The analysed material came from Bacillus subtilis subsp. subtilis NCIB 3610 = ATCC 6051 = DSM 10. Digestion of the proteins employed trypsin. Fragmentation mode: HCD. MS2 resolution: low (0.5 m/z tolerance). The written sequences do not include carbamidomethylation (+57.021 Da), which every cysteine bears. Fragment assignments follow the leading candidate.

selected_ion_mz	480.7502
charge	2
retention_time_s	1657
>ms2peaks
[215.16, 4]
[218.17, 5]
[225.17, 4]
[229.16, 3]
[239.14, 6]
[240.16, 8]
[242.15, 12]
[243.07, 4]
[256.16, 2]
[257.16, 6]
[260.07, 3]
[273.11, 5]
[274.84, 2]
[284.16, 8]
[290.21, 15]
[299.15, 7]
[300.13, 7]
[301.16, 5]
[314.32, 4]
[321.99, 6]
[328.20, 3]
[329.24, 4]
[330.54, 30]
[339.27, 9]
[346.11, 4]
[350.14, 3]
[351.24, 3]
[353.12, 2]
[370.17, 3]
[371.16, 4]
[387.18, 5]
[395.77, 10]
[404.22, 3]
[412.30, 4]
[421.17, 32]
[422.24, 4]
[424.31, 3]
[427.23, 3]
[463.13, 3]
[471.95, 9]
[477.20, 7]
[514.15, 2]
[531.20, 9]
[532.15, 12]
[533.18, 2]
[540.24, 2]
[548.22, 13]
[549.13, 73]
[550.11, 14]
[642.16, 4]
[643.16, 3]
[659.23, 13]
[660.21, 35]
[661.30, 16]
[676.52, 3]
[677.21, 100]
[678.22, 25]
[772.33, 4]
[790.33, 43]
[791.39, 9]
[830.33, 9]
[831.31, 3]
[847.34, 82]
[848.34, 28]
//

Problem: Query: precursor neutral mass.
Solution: First m/z − 1.00728, then × 2: 959.486 Da.

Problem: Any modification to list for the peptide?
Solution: No reportable modification.

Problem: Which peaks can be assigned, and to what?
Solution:
y(2): 290.21
y(3): 421.17
y(4): 549.13
y(5): 677.21
y(5)++: 339.27
y(6): 790.33
y(6)++: 395.77
y(7): 847.34
b(3): 284.16
b(4): 412.30
b(5): 540.24
y(2)-NH3: 273.11
y(4)-H2O: 531.20
y(4)-NH3: 532.15
y(5)-H2O: 659.23
y(5)-NH3: 660.21
y(6)-H2O: 772.33
y(7)-NH3: 830.33
a(3): 256.16
prec-H2O++: 471.95
y(3) isotope: 422.24
y(4)-NH3 isotope: 533.18
y(4) isotope: 550.11
y(5)-NH3 isotope: 661.30
y(5) isotope: 678.22
y(6) isotope: 791.39
y(7)-NH3 isotope: 831.31
y(7) isotope: 848.34

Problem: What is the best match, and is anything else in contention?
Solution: LGIQQMDR
Match confidence: 0.99

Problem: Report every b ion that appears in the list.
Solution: b3, b4 and b5.

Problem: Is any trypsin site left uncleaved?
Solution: Zero.

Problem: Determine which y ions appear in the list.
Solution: y2, y3, y4, y5, y6 and y7.

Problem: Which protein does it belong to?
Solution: 2,3-dihydroxybenzoate-AMP ligase (dhbE, P40871), residues 70 to 77.